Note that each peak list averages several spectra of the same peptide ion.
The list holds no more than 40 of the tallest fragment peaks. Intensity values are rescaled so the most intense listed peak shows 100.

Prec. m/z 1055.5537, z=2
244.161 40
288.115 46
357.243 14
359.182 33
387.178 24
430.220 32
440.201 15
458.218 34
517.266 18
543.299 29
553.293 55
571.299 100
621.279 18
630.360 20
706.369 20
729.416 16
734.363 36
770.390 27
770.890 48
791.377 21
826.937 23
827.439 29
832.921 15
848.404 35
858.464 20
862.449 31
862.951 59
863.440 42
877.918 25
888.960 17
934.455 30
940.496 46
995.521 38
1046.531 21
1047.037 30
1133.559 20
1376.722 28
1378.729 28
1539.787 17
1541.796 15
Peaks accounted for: 244.161 = y2+ +PK; 357.243 = y3+ +I; 517.266 = y4+ +C(cam); 630.360 = y5+ +L; 729.416 = y6+ +V; 858.464 = y7+ +E; 995.521 = y8+ +H; 1376.722 = y13+; 1539.787 = y14+ +Y; 770.390 = y14++; 826.937 = y15++ +I; 862.449 = y16++ +A; 940.496 = y18++ +GV; 288.115 = b3+ +TEG; 387.178 = b4+ +V; 458.218 = b5+ +A; 571.299 = b6+ +I; 734.363 = b7+ +Y; 791.377 = b8+ +G; 848.404 = b9+ +G; 440.201 = b5-H2O+; 553.293 = b6-H2O+; 359.182 = a4+; 430.220 = a5+; 543.299 = a6+; 706.369 = a7+; 1046.531 = p-H2O++; 1047.037 = p-NH3++; 770.890 = y14++ M+1; 827.439 = y15++ M+1; 862.951 = y16++ M+1; 863.440 = y16++ M+2
Best match: TEGVAIYGGPVAHEVLC(cam)IPK, secure
Modified residues: carbamidomethylation on C17 | Molecular formula: C95H152N24O28S | Backbone bonds with an ion: 15 of 19 | Stretches of unproven order: T1-E2, P10-A12, P19-K20

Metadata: The sample was prepared from Zea mays. The data were collected using CID fragmentation.